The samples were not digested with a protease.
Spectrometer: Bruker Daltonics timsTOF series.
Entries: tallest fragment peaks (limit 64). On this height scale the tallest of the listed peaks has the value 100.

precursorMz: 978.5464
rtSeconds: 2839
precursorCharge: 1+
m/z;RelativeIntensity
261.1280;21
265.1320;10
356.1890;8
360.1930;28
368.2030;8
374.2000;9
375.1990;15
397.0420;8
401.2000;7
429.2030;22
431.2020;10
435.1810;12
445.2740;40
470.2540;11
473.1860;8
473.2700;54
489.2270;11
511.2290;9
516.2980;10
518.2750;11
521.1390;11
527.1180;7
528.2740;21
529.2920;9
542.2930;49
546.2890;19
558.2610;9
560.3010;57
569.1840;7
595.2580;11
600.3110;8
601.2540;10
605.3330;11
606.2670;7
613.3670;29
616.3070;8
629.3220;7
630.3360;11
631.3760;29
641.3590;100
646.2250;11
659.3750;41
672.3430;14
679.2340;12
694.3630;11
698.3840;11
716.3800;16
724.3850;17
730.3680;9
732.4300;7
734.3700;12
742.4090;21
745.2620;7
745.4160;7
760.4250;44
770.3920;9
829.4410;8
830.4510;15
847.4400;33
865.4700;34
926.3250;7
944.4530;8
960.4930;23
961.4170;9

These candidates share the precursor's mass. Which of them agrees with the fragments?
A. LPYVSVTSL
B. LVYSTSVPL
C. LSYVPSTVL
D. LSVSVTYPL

Result: A, LPYVSVTSL. Tally of matched b and y ions: 8 for A, 3 for B, 4 for C and 2 for D.

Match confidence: 99%
Ions assigned:
605.3330 → y6+
865.4700 → y8+
374.2000 → b3+
473.2700 → b4+
560.3010 → b5+
659.3750 → b6+
760.4250 → b7+
847.4400 → b8+
542.2930 → b5-H2O+
641.3590 → b6-H2O+
742.4090 → b7-H2O+
829.4410 → b8-H2O+
445.2740 → a4+
631.3760 → a6+
732.4300 → a7+
960.4930 → parent-H2O+
360.1930 → PYV internal
546.2890 → PYVSV internal